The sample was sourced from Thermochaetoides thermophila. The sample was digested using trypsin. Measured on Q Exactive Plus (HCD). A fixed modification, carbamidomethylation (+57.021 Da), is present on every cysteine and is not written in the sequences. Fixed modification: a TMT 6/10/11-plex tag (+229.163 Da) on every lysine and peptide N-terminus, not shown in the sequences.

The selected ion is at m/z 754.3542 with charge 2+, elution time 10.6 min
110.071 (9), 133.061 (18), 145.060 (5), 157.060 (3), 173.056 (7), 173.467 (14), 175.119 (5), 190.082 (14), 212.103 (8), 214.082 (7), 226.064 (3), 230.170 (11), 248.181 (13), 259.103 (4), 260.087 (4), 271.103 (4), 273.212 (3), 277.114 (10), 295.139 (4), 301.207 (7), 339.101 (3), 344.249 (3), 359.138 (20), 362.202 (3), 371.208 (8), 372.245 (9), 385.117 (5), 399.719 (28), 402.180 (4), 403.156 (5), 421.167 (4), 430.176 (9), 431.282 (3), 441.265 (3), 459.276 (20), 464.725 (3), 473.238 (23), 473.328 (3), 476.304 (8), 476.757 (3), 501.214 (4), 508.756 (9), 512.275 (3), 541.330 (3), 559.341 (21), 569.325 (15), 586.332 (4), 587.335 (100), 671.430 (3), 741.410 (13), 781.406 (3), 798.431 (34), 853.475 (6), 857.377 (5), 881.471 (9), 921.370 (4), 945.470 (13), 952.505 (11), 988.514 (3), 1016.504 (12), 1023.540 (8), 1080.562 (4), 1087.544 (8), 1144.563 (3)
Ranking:
1. AASQPGGM[Oxidation]AAGSSGN (prob. 99%)
Modified residues: oxidation on M8; Molecular formula: C56[13C]4H99N18[15N]O24S; Theoretical neutral mass: 1506.6936 Da; Matched intensity: 71%; Bonds covered: 13 of 14; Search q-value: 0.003; Termini: one end was not made by the enzyme
Identified fragments: 133.06 y1; 145.06 internal GS; 173.06 y2-NH3; 190.08 y2; 212.10 internal PGG; 230.17 whole tag; 259.10 y3-H2O; 260.09 y3-NH3; 273.21 a1; 277.11 y3; 301.21 b1; 344.25 a2; 359.14 internal PGGM[Oxidation]; 372.25 b2; 403.16 y5-H2O; 421.17 y5; 430.18 internal PGGM[Oxidation]A; 431.28 a3; 441.27 b3-H2O; 459.28 b3; 501.21 internal PGGM[Oxidation]AA; 559.34 a4; 569.33 b4-H2O; 587.34 b4; 741.41 b6; 781.41 b7-NH3; 798.43 b7; 857.38 y11-CH4SO; 881.47 b8-CH4SO; 921.37 y11; 945.47 b8; 952.51 b9-CH4SO; 988.51 a9; 1016.50 b9; 1023.54 b10-CH4SO; 1080.56 b11-CH4SO; 1087.54 b10; 1144.56 b11